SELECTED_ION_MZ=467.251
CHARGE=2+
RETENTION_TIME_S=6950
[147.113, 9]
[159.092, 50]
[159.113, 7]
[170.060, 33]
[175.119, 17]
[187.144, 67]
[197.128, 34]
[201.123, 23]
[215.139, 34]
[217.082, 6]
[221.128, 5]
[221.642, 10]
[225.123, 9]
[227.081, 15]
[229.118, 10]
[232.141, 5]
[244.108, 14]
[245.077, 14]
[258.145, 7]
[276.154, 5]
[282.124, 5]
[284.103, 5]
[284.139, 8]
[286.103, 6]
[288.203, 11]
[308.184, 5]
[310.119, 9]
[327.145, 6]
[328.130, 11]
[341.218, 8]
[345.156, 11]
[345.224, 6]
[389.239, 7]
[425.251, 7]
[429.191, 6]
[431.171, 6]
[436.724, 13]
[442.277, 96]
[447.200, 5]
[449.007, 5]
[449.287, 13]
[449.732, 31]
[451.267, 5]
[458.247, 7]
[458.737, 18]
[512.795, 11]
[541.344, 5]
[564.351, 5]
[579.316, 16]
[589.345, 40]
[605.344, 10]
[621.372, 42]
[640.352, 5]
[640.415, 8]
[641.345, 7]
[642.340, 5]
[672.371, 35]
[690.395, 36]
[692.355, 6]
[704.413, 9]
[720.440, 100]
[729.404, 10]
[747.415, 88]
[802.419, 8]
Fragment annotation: [(442.277, "y4"), (747.415, "y7"), (159.092, "imm. W"), (589.345, "y5"), (690.395, "y6"), (458.737, "prec-NH3^2"), (175.119, "y1"), (244.108, "b2"), (345.156, "b3"), (729.404, "y7-H2O"), (221.642, "y4^2"), (458.247, "prec-H2O^2"), (425.251, "y4-NH3"), (327.145, "b3-H2O"), (345.224, "y3"), (232.141, "y2")]
Possible sequences: {"WGTFPLGR": "99%"}
Calculated mass: 932.4868 Da | Share of listed intensity explained: 37% | Cleavages seen: 7 of 7 | From protein: Ribosomal biogenesis protein LAS1L (Las1l, A2BE28) | Position in protein: 688-695 | Protein's organism: Mus musculus | Precursor neutral mass: 932.487 Da
Probably co-isolated: TIVGLLYR, charge 2, m/z 467.79; its peaks: b2 215.139, y3 451.267, y4 564.351, y5 621.372, y6 720.440

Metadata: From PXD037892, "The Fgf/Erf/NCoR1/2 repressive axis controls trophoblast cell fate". Species sampled: Mus musculus. Digested with trypsin. Fragmentation mode: HCD.